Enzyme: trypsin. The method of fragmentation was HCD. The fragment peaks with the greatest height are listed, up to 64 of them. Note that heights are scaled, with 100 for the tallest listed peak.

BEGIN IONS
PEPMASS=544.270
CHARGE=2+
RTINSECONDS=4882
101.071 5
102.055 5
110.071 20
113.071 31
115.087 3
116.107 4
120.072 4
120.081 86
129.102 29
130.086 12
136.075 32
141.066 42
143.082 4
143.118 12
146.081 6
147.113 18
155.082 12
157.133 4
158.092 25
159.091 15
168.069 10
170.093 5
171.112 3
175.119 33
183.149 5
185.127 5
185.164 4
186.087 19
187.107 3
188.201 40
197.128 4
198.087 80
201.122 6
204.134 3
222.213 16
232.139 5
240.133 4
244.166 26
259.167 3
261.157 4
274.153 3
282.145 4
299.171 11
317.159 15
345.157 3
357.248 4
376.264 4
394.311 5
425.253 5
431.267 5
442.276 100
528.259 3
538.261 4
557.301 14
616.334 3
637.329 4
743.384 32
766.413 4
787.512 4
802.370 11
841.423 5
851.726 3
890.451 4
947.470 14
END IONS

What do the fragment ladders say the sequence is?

With a charge of 2+, the precursor at m/z 544.270 amounts to 1086.525 Da as a neutral molecule.

y ladder, starting at 19.018 for water plus a proton, read from the C-terminus:
y1 175.119: +156.101 = R
y2 232.139: +57.020 = G
y4 442.276: +210.137 = a gap consistent with L/I + P
y5 557.301: +115.025 = D
y6 743.384: +186.083 = W
y7 890.451: +147.067 = F
y8 947.470: +57.019 = G
End of the y ladder to MH+: 140.06 = P with the terminal +43.01

b series read N-terminus first; origin at a proton (1.007):
b1 141.066: +140.059 = P with the terminal +43.01
b2 198.087: +57.021 = G
b3 345.157: +147.070 = F

Reading, N- to C-terminus: [+43.0058]-PGFWD<gap 210.137>GR (unresolved stretches are given as masses).

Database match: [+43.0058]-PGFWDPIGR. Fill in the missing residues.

The gap of 210.137 is PI, calculated 210.137.
Calculated mass 1086.525 Da; observed 1086.525 Da.

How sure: 99%
Ions assigned:
442.28	y4
120.08	imm. F
198.09	b2
141.07	b1
175.12	y1
743.38	y6
113.07	a1
158.09	y1-NH3
159.09	imm. W
317.16	a3
557.30	y5
947.47	y8
143.12	internal IG-CO
232.14	y2
425.25	y4-NH3
170.09	a2
890.45	y7
171.11	internal IG
345.16	b3